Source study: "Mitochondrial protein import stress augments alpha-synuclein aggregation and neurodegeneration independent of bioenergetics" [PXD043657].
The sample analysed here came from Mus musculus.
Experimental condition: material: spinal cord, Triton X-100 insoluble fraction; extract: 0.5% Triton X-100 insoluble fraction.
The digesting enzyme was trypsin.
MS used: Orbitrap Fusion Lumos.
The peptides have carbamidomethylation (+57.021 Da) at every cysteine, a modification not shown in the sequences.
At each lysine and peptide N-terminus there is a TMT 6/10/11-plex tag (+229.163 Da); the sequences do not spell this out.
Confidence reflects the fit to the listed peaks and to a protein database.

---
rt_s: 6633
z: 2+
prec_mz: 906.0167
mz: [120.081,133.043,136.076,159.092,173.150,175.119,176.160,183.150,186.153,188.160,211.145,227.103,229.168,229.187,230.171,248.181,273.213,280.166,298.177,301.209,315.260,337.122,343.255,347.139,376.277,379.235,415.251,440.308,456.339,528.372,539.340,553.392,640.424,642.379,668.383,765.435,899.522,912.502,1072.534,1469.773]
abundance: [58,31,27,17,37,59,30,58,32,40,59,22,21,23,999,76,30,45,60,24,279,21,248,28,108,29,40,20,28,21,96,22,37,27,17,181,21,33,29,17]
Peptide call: IPLSVCFPEYK (99%)
Modified residues: only the fixed ones
Molecular formula: C80[13C]8H137N15[15N]2O21S
Calculated monoisotopic mass: 1810.0105 Da
Intensity explained: 77%
Bonds covered: 10 of 10
From protein: Guanine nucleotide-binding protein G(z) subunit alpha (Gnaz, O70443)
Location: 282-292
Precursor neutral mass: 1810.019 Da
Ions assigned:
120.081 immonium F
133.043 immonium C(cam)
136.076 immonium Y
230.171 tag ion
280.166 int. PLS-H2O
298.177 int. PLS
315.260 a1
343.255 b1
347.139 int. SVC
376.277 y1
440.308 b2
539.340 y2
553.392 b3
640.424 b4
668.383 y3
765.435 y4
899.522 b6
912.502 y5
1072.534 y6